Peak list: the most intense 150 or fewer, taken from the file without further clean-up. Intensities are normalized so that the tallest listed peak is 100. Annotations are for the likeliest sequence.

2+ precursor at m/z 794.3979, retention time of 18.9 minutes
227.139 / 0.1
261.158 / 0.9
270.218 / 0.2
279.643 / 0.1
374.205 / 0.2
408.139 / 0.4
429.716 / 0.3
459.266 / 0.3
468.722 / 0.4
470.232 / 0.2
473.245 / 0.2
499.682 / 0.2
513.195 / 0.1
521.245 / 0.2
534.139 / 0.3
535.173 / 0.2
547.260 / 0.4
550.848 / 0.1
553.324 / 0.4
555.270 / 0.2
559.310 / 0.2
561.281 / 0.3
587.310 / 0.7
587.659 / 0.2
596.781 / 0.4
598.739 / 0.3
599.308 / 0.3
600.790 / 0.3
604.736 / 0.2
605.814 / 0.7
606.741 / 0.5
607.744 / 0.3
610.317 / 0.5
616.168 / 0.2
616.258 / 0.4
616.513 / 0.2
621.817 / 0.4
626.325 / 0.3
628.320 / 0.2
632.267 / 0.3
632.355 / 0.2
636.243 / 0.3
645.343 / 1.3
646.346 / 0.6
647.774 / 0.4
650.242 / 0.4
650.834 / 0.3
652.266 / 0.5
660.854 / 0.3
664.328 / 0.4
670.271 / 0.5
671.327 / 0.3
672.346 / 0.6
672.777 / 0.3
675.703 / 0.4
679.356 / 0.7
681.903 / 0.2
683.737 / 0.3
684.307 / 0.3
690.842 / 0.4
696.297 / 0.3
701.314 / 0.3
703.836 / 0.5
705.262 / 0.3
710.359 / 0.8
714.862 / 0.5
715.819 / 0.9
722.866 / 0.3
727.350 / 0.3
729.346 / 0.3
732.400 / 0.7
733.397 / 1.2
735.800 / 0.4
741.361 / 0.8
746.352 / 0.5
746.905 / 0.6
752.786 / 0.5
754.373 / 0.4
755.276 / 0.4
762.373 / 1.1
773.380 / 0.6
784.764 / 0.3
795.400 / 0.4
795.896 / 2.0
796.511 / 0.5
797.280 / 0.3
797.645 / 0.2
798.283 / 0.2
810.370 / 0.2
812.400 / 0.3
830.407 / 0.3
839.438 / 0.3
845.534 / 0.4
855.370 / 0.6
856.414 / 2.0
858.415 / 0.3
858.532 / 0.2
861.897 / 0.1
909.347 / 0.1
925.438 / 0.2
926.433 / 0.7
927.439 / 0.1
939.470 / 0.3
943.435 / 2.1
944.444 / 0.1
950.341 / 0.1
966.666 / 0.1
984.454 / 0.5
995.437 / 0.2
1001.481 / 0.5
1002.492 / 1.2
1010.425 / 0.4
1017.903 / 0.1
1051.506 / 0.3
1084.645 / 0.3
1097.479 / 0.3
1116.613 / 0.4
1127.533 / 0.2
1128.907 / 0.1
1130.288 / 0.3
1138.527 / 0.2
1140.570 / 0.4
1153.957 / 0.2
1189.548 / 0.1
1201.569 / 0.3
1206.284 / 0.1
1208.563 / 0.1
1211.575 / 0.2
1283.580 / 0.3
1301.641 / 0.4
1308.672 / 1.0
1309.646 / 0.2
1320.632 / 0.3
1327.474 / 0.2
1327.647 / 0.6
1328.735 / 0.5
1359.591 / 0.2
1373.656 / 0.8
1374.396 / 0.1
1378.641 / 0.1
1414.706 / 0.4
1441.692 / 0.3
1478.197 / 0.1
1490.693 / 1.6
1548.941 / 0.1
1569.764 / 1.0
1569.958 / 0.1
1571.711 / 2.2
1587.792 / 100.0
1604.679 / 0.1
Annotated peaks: y2 at 261.158, b11-H2O²⁺ at 555.270, b5 at 587.310, y6-NH3 at 628.320, b13²⁺ at 664.328, y14-NH3²⁺ at 729.346, y7 at 732.400, b8 at 856.414, b9-H2O at 925.438, b9-NH3 at 926.433, b9-NH3+i at 927.439, b9 at 943.435, b9+i at 944.444, y10-NH3 at 984.454, y10 at 1001.481, b11 at 1127.533, y12 at 1189.548, b12-NH3 at 1211.575, b13-H2O at 1309.646, b13 at 1327.647, b14 at 1441.692, parent at 1587.792
Proposed sequence: LRESTPGDSPSTVNK, about even, 60%; something else, about even, 40%

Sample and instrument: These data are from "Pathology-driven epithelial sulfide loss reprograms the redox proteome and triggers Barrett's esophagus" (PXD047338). Sample origin: Homo sapiens. Experimental condition: material: esophageal biopsy. Protein cleavage by trypsin. MS instrument: timsTOF Pro 2.